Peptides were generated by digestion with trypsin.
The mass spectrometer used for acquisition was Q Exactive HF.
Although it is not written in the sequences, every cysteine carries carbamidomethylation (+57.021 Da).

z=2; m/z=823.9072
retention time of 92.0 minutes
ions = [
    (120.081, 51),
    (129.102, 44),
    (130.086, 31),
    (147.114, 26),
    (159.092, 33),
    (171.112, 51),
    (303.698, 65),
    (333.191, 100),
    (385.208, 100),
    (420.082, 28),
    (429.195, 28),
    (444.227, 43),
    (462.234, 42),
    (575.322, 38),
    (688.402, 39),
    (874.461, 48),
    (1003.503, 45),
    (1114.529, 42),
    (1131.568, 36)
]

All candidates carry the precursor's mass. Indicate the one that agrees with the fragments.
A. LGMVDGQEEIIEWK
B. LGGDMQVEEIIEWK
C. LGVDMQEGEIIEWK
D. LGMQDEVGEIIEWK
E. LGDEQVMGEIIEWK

Choose C, LGVDMQEGEIIEWK.

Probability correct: 99%
Annotation: y2 333.191; b4 385.208; b2 171.112; y7 874.461; y8 1003.503; y1-H2O 129.102; y3-H2O 444.227; y3 462.234; y5 688.402; y4 575.322; y9 1131.568; immonium W 159.092; y1-NH3 130.086; internal EGEI 429.195; y1 147.114